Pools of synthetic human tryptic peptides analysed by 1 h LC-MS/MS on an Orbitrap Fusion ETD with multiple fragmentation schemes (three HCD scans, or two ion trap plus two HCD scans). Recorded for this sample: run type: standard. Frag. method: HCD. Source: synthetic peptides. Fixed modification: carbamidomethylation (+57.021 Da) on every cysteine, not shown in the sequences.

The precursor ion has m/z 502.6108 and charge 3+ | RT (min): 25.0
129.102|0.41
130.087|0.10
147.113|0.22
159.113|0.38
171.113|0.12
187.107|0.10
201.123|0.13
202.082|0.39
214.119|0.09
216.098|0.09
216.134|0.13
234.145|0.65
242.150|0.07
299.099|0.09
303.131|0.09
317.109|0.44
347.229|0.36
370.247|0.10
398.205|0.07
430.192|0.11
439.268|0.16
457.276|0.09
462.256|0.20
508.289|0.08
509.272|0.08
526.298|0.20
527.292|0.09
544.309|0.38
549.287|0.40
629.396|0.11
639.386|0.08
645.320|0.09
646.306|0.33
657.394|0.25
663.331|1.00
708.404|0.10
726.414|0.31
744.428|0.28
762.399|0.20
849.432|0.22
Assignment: KIQSSLSVNSDISK
Conf.: 99%
Other possibilities: none found
Modified residues: none; Chemical formula: C63H112N18O24; Theoretical neutral mass: 1504.8097 Da; Explained intensity: 94%; Bonds covered: 11 of 13; Order not fixed by the main ion series: K1-Q3
Assigned peaks: 663.331 -> y6 | 234.145 -> y2 | 317.109 -> int NSD | 129.102 -> y1-H2O | 549.287 -> y5 | 202.082 -> int NS | 159.113 -> int SV-CO | 544.309 -> b5 | 347.229 -> y3 | 646.306 -> y6-NH3 | 726.414 -> b7-H2O | 744.428 -> b7 | 657.394 -> b6 | 147.113 -> y1 | 849.432 -> y8 | 762.399 -> y7 | 526.298 -> b5-H2O | 462.256 -> y4 | 439.268 -> b4-H2O | 216.134 -> y2-H2O | 201.123 -> int SL | 629.396 -> a6 | 430.192 -> int NSDI | 187.107 -> int SV | 130.087 -> y1-NH3 | 370.247 -> b3 | 216.098 -> int QS | 457.276 -> b4 | 645.320 -> y6-H2O | 303.131 -> int QSS | 299.099 -> int NSD-H2O | 214.119 -> int VN | 639.386 -> b6-H2O | 242.150 -> int IQ